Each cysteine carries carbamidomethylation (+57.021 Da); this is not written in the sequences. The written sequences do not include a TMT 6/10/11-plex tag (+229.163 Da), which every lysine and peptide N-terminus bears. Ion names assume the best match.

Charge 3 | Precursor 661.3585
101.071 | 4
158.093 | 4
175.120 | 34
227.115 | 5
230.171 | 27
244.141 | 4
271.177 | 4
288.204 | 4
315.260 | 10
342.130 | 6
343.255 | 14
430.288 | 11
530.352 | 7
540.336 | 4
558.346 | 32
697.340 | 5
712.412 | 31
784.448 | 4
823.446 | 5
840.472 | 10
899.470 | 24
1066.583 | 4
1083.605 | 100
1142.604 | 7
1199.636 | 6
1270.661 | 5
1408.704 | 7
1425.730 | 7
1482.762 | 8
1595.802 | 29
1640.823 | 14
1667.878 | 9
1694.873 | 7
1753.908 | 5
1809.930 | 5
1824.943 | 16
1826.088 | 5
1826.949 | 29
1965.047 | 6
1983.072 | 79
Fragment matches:
m/z 101.07: immonium Q
m/z 158.09: y1-NH3
m/z 175.12: y1
m/z 230.17: whole tag
m/z 244.14: internal SR
m/z 271.18: y2-NH3
m/z 288.20: y2
m/z 315.26: a1
m/z 342.13: internal PED
m/z 343.26: b1
m/z 430.29: b2
m/z 530.35: a3
m/z 540.34: b3-H2O
m/z 558.35: b3
m/z 712.41: y6
m/z 784.45: b5
m/z 823.45: y7-NH3
m/z 840.47: y7
m/z 899.47: b6
m/z 1066.58: y9-NH3
m/z 1083.61: y9
m/z 1142.60: b8
m/z 1270.66: b9
m/z 1595.80: b12
m/z 1694.87: b13
Candidate: ISQPEDSRQPNNVIR
Chance of being right: 0.99
Close rivals: none in contention
Modified residues: only the fixed ones
Calculated monoisotopic mass: 1981.0544 Da
Precursor mass error: -0.4 ppm
Share of listed intensity explained: 66%
Cleavages seen: 10 of 14
Source protein: SUZ RNA-binding domain-containing (SZRD1, Q7Z422)
Position in protein: 123-137
Organism: Homo sapiens
Measured neutral mass: 1981.054 Da
Stretches of unproven order: P4-E5, S7-R8, P10-N12

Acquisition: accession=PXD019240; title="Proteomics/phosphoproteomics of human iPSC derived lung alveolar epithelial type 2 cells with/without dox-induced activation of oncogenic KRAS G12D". The sample was prepared from Homo sapiens. Peptides were generated by digestion with trypsin. Instrument | Q Exactive HF-X. The software merged each recognised isotope cluster into one peak at charge 1.